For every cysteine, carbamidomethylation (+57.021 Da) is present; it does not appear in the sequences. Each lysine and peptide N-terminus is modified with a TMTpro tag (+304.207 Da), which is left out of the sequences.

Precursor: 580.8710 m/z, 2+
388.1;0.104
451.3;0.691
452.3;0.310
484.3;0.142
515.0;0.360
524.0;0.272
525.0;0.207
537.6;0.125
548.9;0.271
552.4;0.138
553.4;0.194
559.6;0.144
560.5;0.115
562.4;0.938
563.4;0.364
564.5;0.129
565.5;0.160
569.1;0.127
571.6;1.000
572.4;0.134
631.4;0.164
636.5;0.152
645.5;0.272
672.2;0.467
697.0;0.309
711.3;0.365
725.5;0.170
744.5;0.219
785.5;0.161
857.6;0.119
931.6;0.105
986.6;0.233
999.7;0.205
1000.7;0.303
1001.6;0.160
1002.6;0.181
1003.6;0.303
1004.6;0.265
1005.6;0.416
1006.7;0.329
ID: ALAAILER (prob. 99%)
Elemental formula: C46[13C]7H94N12[15N]2O14 | Precursor mass error: +2.2 ppm | Share of listed intensity explained: 22%
Interpreted peaks: y(6) 672.2, y(7) +L 785.5, b(4) 631.4, b(5) +I 744.5, b(6) +L 857.6, b(7) +E 986.6, precursor-H2O++ 571.6

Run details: Biological source: Homo sapiens. Cleaved with trypsin. The spectra come from Orbitrap Eclipse, and fragmentation was by CID. Expect fragment mass errors of up to 0.5 m/z.